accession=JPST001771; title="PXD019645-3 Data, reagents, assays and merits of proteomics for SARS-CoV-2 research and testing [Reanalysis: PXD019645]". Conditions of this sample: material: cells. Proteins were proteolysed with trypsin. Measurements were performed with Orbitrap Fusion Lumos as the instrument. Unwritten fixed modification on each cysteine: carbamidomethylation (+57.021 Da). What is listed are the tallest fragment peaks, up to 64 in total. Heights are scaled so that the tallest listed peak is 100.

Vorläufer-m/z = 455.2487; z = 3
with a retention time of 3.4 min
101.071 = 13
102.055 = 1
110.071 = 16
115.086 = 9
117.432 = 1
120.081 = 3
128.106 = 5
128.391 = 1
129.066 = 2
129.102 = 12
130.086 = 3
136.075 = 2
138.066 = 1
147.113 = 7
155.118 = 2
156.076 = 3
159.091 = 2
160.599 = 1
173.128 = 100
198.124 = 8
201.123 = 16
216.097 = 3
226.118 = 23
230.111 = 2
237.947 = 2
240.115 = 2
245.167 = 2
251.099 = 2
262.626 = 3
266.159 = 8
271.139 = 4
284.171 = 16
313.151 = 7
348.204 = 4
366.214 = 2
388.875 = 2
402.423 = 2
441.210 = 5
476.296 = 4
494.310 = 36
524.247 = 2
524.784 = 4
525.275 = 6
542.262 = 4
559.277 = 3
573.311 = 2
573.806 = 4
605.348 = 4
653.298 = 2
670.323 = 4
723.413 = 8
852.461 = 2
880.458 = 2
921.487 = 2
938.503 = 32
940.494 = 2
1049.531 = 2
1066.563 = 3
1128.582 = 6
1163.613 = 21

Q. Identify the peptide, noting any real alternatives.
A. TVPQSQTQPLHK
Estimated confidence: 0.99

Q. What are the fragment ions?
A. imm Q = 101.071; imm H = 110.071; y1-H2O = 129.102; y1-NH3 = 130.086; y1 = 147.113; a2 = 173.128; PQ-CO internal = 198.124; b2 = 201.123; QS internal = 216.097; PQ internal = 226.118; y2-H2O = 266.159; y2 = 284.171; PQS internal = 313.151; PLH internal = 348.204; PQSQ internal = 441.210; y4-H2O = 476.296; y4 = 494.310; y9-H2O++ = 524.784; y9-NH3++ = 525.275; y10-H2O++ = 573.311; y6 = 723.413; y8 = 938.503; y9-NH3 = 1049.531; y9 = 1066.563; y10 = 1163.613